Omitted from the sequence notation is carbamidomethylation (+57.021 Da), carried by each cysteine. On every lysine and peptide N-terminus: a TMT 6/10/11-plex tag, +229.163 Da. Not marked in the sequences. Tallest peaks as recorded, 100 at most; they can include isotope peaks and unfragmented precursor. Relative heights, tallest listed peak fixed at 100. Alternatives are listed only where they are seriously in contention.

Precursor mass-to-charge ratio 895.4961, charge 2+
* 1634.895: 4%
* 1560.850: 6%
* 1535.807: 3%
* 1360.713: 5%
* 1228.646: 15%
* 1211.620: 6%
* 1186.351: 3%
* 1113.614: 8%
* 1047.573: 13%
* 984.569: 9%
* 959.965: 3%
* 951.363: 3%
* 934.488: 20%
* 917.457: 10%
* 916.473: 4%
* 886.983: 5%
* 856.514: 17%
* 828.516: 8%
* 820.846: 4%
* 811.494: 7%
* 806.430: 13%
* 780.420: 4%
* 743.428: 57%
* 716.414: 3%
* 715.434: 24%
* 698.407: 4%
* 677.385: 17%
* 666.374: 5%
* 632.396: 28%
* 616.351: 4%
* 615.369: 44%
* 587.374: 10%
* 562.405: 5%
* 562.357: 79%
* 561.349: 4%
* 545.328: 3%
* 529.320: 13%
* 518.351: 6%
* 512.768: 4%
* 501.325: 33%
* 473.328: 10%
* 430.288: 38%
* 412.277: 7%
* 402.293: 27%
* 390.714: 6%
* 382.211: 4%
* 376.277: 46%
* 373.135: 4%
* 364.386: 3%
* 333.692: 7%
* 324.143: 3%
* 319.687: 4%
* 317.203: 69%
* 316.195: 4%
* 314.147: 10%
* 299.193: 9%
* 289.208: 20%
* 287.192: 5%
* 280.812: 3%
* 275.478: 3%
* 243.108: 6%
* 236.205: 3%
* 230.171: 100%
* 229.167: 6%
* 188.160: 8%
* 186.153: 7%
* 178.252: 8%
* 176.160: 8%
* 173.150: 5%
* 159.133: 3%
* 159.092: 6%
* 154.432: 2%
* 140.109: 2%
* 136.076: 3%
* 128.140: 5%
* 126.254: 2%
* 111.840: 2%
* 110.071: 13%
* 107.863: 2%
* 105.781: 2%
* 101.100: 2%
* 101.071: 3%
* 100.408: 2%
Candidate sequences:
- SIANQIQEDWK [very strong, 99%]
Mods: only the fixed ones | Chemical formula: C74[13C]8H130N18[15N]2O24 | Monoisotopic mass: 1788.9776 Da | Precursor error: +0.0 ppm | Bond coverage: 10 of 10 | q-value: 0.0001 | Protein: Serine-protein kinase ATM (ATM, Q13315) | Species: Homo sapiens | Neutral mass: 1788.978 Da | Residues the ladder does not order: none
Annotation:
Q immonium 101.07
reporter ion 128.14
W immonium 159.09
intact tag 230.17
internal-NQ 243.11
a1+ 289.21
internal-ANQ 314.15
b1+ 317.20
internal-QED 373.14
y1+ 376.28
a2+ 402.29
b2-H2O+ 412.28
b2+ 430.29
a3+ 473.33
b3+ 501.33
y2-NH3+ 545.33
y2+ 562.36
a4+ 587.37
b4+ 615.37
y3+ 677.39
a5+ 715.43
b5+ 743.43
y4+ 806.43
a6+ 828.52
b6+ 856.51
precursor-NH3++ 886.98
y5-H2O+ 916.47
y5-NH3+ 917.46
y5+ 934.49
b7+ 984.57
y6+ 1047.57
b8+ 1113.61
b9-NH3+ 1211.62
b9+ 1228.65
y9+ 1360.71

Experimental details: The sample analysed here came from Homo sapiens. Sample conditions: material: secretome (cell culture supernatant). Enzymatic digestion was performed using trypsin. These spectra were measured on Q Exactive.